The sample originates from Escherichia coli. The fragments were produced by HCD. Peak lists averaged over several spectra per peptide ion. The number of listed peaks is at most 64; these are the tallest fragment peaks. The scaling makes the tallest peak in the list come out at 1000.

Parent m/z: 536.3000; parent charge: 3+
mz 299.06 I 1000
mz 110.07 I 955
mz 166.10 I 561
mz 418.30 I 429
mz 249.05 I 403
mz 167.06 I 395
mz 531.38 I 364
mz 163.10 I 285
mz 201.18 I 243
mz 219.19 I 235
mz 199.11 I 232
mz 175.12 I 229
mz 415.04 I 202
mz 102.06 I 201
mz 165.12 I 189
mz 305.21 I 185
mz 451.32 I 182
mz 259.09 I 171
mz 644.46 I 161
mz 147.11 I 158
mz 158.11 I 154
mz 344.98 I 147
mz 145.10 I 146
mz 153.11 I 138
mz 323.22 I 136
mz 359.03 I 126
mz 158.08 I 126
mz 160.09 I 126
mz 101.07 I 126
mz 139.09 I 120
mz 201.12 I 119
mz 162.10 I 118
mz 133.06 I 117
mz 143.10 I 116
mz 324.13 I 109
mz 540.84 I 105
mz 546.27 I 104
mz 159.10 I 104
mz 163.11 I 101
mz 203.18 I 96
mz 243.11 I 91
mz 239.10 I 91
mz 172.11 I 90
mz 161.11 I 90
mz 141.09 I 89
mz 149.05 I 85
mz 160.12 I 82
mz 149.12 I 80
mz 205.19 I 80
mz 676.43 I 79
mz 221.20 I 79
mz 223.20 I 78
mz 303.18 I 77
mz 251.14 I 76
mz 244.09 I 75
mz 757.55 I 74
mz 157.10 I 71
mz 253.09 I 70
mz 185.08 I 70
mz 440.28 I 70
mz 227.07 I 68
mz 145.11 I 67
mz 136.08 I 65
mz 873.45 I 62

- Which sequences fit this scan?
    [iTRAQ8plex]-ILILHADHEQN [0.99]

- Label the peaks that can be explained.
  133.06,y1
418.30,b1
531.38,b2
644.46,b3
757.55,b4
540.84,b7^2
243.11,y2-H2O
244.09,y2-NH3
324.13,int(HAD)
101.07,imm(Q)
102.06,imm(E)
110.07,imm(H)
305.21,tag ion